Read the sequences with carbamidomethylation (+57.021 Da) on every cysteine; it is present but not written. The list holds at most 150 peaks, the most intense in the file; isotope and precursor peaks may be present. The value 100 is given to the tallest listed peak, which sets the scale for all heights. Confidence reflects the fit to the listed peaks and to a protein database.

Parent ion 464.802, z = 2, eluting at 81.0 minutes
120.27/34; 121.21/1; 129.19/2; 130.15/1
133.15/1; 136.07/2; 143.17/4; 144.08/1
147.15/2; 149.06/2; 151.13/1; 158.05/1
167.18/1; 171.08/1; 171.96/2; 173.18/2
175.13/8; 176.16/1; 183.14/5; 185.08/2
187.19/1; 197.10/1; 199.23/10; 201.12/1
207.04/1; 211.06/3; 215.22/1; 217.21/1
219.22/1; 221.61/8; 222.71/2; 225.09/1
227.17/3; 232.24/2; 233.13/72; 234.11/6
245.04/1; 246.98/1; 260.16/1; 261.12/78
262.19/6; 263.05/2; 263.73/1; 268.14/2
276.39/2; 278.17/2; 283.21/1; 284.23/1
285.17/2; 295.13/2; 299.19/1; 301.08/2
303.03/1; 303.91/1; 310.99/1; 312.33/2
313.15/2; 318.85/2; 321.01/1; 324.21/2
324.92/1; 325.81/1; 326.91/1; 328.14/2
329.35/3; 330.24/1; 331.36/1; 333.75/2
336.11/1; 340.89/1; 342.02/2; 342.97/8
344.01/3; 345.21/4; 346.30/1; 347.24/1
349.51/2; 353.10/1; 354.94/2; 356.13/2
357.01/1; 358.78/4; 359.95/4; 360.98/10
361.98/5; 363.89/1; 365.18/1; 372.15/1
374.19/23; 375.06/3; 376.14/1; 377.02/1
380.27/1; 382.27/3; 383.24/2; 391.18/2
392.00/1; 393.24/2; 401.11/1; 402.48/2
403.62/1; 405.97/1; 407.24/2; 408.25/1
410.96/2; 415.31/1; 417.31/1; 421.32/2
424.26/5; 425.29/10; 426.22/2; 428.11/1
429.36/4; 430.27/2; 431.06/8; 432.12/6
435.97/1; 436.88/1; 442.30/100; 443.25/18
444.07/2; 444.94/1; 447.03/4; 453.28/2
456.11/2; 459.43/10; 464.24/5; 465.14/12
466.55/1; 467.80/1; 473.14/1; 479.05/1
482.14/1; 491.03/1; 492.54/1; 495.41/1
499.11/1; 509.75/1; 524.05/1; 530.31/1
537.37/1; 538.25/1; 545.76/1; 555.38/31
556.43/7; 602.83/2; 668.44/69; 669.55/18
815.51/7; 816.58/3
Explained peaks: y1 +R (175.13), y2 +G (232.24), y3 +L (345.21), y4 +P (442.30), y4^2 (221.61), y5 +I (555.38), y6 +L (668.44), y7 +F (815.51), b2 +LF (261.12), b3 +L (374.19), y4-18 (424.26), y4-17 (425.29), a2 (233.13), a4 (459.43), immonium F (120.27), b3+i (375.06), y4-17+i (426.22), y4+i (443.25), y6+i (669.55), y7+i (816.58)
Matches: {"LFLIPLGR": 0.99}
Modifications: none
Matched intensity: 65%
Bond coverage: 7 of 7
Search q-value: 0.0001
Measured neutral mass: 927.589 Da
Order not fixed by the main ion series: none

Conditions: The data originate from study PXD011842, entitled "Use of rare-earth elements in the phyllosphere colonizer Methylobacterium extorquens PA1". The sample was obtained from Methylorubrum extorquens PA1. Experimental condition: strain: PA1; material: bacterial cells; setting: in planta (Arabidopsis thaliana phyllosphere). Enzymatic digestion was performed using trypsin. Measured on Orbitrap Fusion (HCD). Fragment tolerance: 0.5 m/z.